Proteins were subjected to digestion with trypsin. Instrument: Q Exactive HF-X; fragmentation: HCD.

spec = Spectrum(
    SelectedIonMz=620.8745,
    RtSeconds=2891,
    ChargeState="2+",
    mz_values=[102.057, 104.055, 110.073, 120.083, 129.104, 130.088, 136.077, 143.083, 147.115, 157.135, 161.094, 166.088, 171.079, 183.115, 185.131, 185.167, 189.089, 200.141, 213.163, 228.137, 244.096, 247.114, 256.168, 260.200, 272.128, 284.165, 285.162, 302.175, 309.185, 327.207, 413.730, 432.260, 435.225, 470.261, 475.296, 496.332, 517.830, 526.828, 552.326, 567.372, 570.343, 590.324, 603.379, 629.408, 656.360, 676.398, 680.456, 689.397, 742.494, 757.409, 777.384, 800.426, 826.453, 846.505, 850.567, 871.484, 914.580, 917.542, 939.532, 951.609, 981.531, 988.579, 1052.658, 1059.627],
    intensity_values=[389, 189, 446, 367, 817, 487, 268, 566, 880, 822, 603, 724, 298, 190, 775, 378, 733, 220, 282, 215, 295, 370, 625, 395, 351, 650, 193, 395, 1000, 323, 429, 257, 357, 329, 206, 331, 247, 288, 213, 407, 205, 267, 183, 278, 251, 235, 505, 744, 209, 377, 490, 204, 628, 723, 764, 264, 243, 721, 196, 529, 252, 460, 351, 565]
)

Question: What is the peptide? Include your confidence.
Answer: TSTTGLLAHVLK
Estimated confidence: near certain, 99%

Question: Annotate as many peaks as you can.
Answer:
m/z 147.115: y1
m/z 260.200: y2
m/z 496.332: y4
m/z 567.372: y5
m/z 680.456: y6
m/z 850.567: y8
m/z 951.609: y9
m/z 1052.658: y10
m/z 526.828: y10++
m/z 570.343: y11++
m/z 189.089: b2
m/z 981.531: b10
m/z 129.104: y1-H2O
m/z 130.088: y1-NH3
m/z 517.830: y10-H2O++
m/z 171.079: b2-H2O
m/z 272.128: b3-H2O
m/z 656.360: b7-H2O
m/z 161.094: a2
m/z 110.073: imm H

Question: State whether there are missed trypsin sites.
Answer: The peptide contains none.

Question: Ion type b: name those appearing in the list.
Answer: b2 and b10.

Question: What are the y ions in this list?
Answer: y1, y2, y4, y5, y6, y8, y9, y10 and y11.